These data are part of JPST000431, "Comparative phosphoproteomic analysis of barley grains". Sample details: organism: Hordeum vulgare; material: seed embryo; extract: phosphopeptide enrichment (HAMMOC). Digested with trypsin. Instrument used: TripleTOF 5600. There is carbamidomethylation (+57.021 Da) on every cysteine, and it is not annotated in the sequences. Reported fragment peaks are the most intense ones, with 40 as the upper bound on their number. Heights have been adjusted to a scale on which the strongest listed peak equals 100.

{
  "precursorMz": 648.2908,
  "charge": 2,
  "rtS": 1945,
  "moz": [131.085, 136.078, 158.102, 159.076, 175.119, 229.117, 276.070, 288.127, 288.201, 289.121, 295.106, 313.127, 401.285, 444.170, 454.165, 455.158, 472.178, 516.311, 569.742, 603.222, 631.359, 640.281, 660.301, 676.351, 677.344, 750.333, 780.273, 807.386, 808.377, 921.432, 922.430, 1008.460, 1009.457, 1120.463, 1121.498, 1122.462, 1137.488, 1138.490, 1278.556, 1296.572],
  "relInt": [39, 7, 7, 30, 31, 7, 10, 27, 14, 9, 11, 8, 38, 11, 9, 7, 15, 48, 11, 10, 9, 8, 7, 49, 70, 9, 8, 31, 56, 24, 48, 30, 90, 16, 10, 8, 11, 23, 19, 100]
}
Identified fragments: y1 +R (175.119), y2 +L (288.201), y3 +L (401.285), y4 +D (516.311), y5 +C (676.351), y6 +M (807.386), y7 +N (921.432), y8 +S (1008.460), y9 +E (1137.488), b2 +SA (159.076), b7 (780.273), y9-NH3 (1120.463)
Match: SAESNMCDLLR
ID confidence: 0.99
Theoretical neutral mass: 1294.5646 Da
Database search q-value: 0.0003
Residues whose order the peaks leave open: S1-A2